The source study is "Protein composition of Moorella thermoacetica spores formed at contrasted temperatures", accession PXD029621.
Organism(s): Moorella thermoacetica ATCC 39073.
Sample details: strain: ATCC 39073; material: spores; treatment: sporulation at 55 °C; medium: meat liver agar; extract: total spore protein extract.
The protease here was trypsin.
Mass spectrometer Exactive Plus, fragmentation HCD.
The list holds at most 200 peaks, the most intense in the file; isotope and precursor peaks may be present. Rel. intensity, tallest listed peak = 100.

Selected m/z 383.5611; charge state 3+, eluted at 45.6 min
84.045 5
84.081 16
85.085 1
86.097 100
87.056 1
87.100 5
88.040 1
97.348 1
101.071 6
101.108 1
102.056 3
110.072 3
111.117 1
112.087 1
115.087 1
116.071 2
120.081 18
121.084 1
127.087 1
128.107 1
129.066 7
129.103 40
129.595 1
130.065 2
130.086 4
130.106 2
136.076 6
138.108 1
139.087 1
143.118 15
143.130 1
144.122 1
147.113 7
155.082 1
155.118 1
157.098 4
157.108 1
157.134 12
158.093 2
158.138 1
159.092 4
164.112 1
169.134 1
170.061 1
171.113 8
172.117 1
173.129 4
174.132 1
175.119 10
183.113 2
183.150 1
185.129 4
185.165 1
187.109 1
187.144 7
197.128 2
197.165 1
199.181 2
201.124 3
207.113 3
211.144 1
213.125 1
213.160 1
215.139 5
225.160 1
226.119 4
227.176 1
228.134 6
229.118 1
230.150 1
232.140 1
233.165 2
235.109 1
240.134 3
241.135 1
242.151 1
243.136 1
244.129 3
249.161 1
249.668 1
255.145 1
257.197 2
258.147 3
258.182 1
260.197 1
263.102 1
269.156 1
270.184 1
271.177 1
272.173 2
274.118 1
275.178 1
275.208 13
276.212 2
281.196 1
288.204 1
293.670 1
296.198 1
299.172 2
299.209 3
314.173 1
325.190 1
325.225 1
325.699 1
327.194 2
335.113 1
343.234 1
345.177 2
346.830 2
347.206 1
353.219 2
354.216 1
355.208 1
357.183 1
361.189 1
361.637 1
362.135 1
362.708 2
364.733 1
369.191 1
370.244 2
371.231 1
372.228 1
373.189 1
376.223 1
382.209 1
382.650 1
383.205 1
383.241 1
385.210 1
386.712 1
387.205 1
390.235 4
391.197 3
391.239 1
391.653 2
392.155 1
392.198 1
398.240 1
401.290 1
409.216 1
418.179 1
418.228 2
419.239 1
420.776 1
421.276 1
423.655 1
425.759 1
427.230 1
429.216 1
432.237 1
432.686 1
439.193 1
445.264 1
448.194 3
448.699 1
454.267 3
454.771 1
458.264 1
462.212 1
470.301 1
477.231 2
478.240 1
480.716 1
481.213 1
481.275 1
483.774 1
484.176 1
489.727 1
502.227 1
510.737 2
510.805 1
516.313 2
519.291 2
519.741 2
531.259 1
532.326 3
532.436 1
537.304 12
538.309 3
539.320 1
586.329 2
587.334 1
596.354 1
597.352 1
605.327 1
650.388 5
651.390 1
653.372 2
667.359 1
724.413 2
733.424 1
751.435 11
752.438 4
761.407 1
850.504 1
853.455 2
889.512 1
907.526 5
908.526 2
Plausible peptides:
1. AGLGVTIFDKK - very high, 99%
Mods: none | Molecular formula: C53H89N13O15 | Precursor error: +1.2 ppm | Bonds covered: 10 of 10 | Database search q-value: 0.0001 | Order not fixed by the main ion series: none
Peaks accounted for: {"84.081": "Imm-K-NH3", "85.085": "Imm-K-NH3 13C", "86.097": "Imm-L/I", "87.100": "Imm-L/I 13C", "88.040": "Imm-D", "101.071": "a2", "101.108": "Imm-K", "120.081": "Imm-F", "121.084": "Imm-F 13C", "129.066": "b2", "129.103": "y1-H2O", "129.595": "y2-NH3++", "130.086": "y1-NH3", "138.108": "y2++", "143.118": "int(GL-CO)", "144.122": "int(GL-CO) 13C", "147.113": "y1", "157.098": "int(GV)", "171.113": "int(GL)", "172.117": "int(GL) 13C", "173.129": "int(VT-CO)", "174.132": "int(VT-CO) 13C", "183.113": "int(VT-H2O)", "187.109": "y3-NH3++", "187.144": "int(TI-CO)", "197.128": "int(TI-H2O)", "201.124": "int(VT)", "215.139": "int(TI)", "228.134": "int(GLG)", "235.109": "int(FD-CO)", "240.134": "int(GVT-H2O)", "241.135": "int(GVT-H2O) 13C", "242.151": "b3", "244.129": "int(DK)", "257.197": "y2-H2O", "258.147": "int(GVT)", "258.182": "y2-NH3", "263.102": "int(FD)", "269.156": "y4++", "270.184": "int(LGV)", "271.177": "a4", "275.208": "y2", "276.212": "y2 13C", "299.172": "b4", "325.699": "y5++", "370.244": "a5", "371.231": "int(LGVT)", "372.228": "y3-H2O", "376.223": "y6++", "390.235": "y3", "391.197": "int(FDK)", "391.239": "y3 13C", "398.240": "b5", "425.759": "y7++", "445.264": "y8-H2O++", "454.267": "y8++", "454.771": "y8++ 13C", "481.275": "b6-H2O", "510.805": "y9++", "519.291": "y4-H2O", "537.304": "y4", "538.309": "y4 13C", "539.320": "y10++", "650.388": "y5", "651.390": "y5 13C", "733.424": "y6-H2O", "751.435": "y6", "752.438": "y6 13C", "850.504": "y7", "889.512": "y8-H2O", "907.526": "y8", "908.526": "y8 13C"}